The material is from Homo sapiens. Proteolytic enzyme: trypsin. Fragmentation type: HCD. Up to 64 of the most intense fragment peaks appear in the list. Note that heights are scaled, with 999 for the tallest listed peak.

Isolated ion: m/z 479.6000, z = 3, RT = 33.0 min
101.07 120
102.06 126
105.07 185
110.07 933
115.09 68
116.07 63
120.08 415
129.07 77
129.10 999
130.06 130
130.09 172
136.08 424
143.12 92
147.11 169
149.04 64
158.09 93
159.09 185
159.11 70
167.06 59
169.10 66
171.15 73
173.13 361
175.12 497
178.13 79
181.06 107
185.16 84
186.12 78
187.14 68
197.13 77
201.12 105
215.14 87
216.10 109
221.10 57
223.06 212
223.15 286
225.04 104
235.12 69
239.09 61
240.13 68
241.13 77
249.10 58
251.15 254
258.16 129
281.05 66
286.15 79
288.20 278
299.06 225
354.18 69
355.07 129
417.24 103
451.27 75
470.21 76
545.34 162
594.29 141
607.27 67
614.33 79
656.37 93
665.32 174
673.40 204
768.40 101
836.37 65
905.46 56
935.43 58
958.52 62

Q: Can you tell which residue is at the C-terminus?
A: Arginine, R.

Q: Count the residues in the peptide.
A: Residues: 12.

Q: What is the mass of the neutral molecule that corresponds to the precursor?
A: Result 1435.778 Da; calc: (m/z − 1.00728) × 3.

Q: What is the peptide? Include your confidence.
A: HIVEN[+0.9840]AVQKELR
Est. probability: 99%
Alternative assignments: none found

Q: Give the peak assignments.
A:
175.12 → y1 +R
288.20 → y2 +L
417.24 → y3 +E
545.34 → y4 +K
673.40 → y5 +Q
958.52 → y8 +N[+0.9840]AV
251.15 → b2 +HI
240.13 → b4 2+ +VE
594.29 → b5 +N[+0.9840]
665.32 → b6 +A
158.09 → y1-NH3
656.37 → y5-NH3
223.15 → a2
101.07 → imm. Q
102.06 → imm. E
110.07 → imm. H

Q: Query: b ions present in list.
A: b2, b4, b5 and b6.

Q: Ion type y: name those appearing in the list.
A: y1, y2, y3, y4, y5 and y8.

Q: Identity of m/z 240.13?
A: The ion observed at m/z 240.13 is b4 2+. It represents the first 4 residues (HIVE), charge 2+.

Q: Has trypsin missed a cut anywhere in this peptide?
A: 1, C-terminal to K9.